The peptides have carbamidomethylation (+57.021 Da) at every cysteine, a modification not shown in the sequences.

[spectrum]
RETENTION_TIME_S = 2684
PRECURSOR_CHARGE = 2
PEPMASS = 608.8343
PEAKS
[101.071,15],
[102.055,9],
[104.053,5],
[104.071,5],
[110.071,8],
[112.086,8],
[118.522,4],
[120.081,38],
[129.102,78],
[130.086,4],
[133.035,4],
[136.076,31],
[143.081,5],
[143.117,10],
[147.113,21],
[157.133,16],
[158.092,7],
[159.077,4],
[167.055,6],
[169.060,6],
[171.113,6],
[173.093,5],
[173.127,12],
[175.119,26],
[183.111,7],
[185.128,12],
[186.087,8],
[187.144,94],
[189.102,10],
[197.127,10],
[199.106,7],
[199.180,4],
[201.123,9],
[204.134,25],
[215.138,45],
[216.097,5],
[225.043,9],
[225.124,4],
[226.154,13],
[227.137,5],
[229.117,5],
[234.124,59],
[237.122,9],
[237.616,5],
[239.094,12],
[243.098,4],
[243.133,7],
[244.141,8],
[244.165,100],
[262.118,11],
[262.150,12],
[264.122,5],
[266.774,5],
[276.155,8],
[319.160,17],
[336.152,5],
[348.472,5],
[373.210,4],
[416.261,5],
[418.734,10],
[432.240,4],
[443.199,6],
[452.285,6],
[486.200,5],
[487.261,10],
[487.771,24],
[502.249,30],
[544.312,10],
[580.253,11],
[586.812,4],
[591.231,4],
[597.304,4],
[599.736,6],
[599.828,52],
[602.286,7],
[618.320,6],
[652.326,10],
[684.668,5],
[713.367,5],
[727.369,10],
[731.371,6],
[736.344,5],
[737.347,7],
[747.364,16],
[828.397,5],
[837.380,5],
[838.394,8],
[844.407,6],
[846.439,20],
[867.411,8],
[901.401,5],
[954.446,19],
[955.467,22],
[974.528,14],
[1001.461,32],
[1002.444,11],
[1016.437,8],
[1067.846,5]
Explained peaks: y1 +K (147.113), y2 +P (244.165), y5 +CTI (618.320), y6 +E (747.364), y7 +V (846.439), y8 +K (974.528), y8^2 (487.771), y9^2 +I (544.312), b2 +EI (243.133), b8^2 (487.261), y1-H2O (129.102), y1-NH3 (130.086), y2-H2O (226.154), y2-NH3 (227.137), b2-H2O (225.124), b4-H2O (452.285), a1 (102.055), a2 (215.138), parent-H2O^2 (599.828)
Interpretation: EIKVECTIPK, probability 99%
PTMs: only the fixed ones
Chemical formula: C53H93N13O17S
Calculated monoisotopic mass: 1215.6533 Da
Intensity explained: 34%
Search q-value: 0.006
Protein match: Glutamate dehydrogenase (AXG93_4080s1010, A0A176VW80)
Residues: 34-43
Species: Marchantia polymorpha
Residues the ladder does not order: C6-I8

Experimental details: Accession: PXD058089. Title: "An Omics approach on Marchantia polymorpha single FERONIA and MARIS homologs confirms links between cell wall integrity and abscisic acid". The sample derives from Marchantia polymorpha. Conditions of this sample: run type: fraction series; material: thallus with rhizoids; pooled conditions: Tak-1, Tak-2, Mpfer-1, Mpmri-1; extract: strong cation exchange fractionation; fraction: SCX fraction 5. Digestion: trypsin. Fragmentation was carried out by HCD, with Q Exactive Plus as the instrument.